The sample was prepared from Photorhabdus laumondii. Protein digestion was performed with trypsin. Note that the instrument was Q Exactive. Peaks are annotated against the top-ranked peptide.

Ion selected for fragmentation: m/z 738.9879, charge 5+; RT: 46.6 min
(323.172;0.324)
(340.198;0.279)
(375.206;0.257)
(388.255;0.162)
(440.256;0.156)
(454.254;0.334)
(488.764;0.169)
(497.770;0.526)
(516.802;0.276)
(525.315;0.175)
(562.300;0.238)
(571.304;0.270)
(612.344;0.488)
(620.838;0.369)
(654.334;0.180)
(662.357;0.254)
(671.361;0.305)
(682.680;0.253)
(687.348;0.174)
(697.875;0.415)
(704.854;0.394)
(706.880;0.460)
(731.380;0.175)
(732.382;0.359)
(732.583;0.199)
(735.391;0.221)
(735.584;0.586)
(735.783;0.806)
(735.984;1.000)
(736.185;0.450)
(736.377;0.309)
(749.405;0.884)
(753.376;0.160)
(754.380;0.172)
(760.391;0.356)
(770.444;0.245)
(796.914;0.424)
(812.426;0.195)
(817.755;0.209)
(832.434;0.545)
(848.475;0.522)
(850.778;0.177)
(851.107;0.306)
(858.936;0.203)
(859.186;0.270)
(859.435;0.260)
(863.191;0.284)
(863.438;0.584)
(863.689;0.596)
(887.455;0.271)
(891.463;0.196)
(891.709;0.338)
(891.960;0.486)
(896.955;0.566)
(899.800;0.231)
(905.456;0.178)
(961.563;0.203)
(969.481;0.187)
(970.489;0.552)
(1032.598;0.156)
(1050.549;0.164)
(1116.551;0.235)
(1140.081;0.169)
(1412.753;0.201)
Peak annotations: int(PNK) at 340.198, y7^2 at 375.206, y4 at 388.255, b8^2 at 454.254, b9-H2O^2 at 488.764, b9^2 at 497.770, y10^2 at 516.802, y5 at 525.315, b10-H2O^2 at 562.300, b10^2 at 571.304, y6 at 612.344, b11^2 at 620.838, y12^2 at 654.334, b12-H2O^2 at 662.357, b12^2 at 671.361, int(PNKFEA) at 687.348, b13-H2O^2 at 697.875, y13^2 at 704.854, b13^2 at 706.880, y7-NH3 at 732.382, precursor-H2O^5 at 735.391, precursor-NH3^5 at 735.584, precursor-NH3^5 isotope at 735.783, precursor-NH3^5 2nd isotope at 735.984, precursor-NH3^5 3rd isotope at 736.185, y7 at 749.405, y21^3 at 760.391, b7 at 770.444, y15^2 at 796.914, b15^2 at 812.426, y23^3 at 817.755, y16^2 at 832.434, y8 at 848.475, y24^3 at 850.778, y24^3 isotope at 851.107, y17^2 at 896.955, y25^3 at 899.800, y9 at 961.563, y18^2 at 970.489, y10 at 1032.598, y21^2 at 1140.081, b13 at 1412.753
Proposed peptide: KLAELTNHSFVTAPNKFEALATC(cam)DALVHSHGALK
Conf.: very high, 99%
Modifications: carbamidomethylation on C23
Monoisotopic mass: 3689.8988 Da
Matched intensity: 72%
Bond coverage: 21 of 33
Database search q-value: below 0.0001
Species: Photorhabdus laumondii
Neutral mass: 3689.903 Da